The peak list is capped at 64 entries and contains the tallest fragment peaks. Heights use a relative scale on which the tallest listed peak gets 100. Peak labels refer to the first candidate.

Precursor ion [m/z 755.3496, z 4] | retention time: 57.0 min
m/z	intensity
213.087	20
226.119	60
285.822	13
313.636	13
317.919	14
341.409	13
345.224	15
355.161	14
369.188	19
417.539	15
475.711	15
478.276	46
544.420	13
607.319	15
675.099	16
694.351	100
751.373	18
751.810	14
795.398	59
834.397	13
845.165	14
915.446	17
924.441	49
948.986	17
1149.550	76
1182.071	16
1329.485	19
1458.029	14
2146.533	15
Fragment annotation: PD internal at 213.087, PQ internal at 226.119, PQE internal at 355.161, b(3) at 369.188, y(4) at 478.276, y(5) at 607.319, b(6) at 694.351, b(7) at 751.373, y(7) at 795.398, y(8) at 924.441, y(10) at 1149.550
Putative peptide: RPDLPDGHDGWQAHDATPQETSEGVFR [90%]
Modified residues: none; Molecular formula: C129H188N40O45; Intensity explained: 64%; Bond coverage: 8 of 26; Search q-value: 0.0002

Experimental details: The peptides result from digestion with trypsin. Acquired on Q Exactive.